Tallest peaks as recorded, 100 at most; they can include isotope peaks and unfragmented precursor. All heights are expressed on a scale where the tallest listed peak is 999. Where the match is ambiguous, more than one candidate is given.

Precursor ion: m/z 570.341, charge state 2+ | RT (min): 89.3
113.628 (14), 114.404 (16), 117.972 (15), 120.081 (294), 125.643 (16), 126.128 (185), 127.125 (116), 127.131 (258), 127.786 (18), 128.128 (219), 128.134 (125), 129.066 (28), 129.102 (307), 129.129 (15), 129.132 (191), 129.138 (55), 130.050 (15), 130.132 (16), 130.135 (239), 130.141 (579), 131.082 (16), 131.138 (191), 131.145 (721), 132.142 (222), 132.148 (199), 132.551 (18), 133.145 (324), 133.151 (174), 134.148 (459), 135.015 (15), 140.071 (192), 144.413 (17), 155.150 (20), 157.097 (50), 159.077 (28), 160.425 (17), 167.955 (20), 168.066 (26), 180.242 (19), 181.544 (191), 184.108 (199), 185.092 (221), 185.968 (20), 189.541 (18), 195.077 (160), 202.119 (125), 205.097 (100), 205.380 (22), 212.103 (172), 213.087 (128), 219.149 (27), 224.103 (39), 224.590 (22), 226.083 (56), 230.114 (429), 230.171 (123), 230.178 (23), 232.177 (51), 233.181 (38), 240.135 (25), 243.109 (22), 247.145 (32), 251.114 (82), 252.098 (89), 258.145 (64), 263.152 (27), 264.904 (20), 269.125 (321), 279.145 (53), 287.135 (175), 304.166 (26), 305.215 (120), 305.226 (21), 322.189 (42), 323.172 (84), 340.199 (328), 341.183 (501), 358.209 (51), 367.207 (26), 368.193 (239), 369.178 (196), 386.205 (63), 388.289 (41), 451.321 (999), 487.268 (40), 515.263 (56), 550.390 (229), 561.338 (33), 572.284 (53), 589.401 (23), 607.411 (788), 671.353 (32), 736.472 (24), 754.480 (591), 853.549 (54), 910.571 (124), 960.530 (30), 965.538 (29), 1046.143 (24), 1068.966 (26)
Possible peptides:
1. QTGVFGVK[+304.2071]: 99%
Chemical formula: C46[13C]7H87N11[15N]2O14 | Monoisotopic mass: 1138.6671 Da | Bond coverage: 6 of 7 | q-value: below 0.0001 | Order not fixed by the main ion series: Q1-T2
Fragment assignments: 120.081 -> imm(F) | 126.128 -> reporter | 127.125 -> reporter | 127.131 -> reporter | 128.128 -> reporter | 128.134 -> reporter | 129.102 -> internal-GV-CO | 129.129 -> reporter | 129.132 -> reporter | 129.138 -> reporter | 130.132 -> reporter | 130.135 -> reporter | 130.141 -> reporter | 131.082 -> internal-TG-CO | 131.138 -> reporter | 131.145 -> reporter | 132.142 -> reporter | 132.148 -> reporter | 133.145 -> reporter | 133.151 -> reporter | 134.148 -> reporter | 157.097 -> internal-GV | 159.077 -> internal-TG | 202.119 -> a2 | 205.097 -> internal-FG | 212.103 -> b2-H2O | 213.087 -> b2-NH3 | 219.149 -> internal-VF-CO | 230.114 -> b2 | 240.135 -> internal-TGV-H2O | 247.145 -> internal-VF | 258.145 -> internal-TGV | 269.125 -> b3-H2O | 287.135 -> b3 | 304.166 -> internal-GVF | 305.215 -> cleaved tag | 358.209 -> a4 | 368.193 -> b4-H2O | 369.178 -> b4-NH3 | 386.205 -> b4 | 451.321 -> y1 | 515.263 -> b5-H2O | 550.390 -> y2 | 561.338 -> parent-H2O²⁺ | 572.284 -> b6-H2O | 589.401 -> y3-H2O | 607.411 -> y3 | 671.353 -> b7-H2O | 736.472 -> y4-H2O | 754.480 -> y4 | 853.549 -> y5 | 910.571 -> y6

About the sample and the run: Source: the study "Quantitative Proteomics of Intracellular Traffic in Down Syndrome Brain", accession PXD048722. The sample under study is from Mus musculus. Peptides were produced with trypsin as the protease. The peptides were measured on Orbitrap Fusion.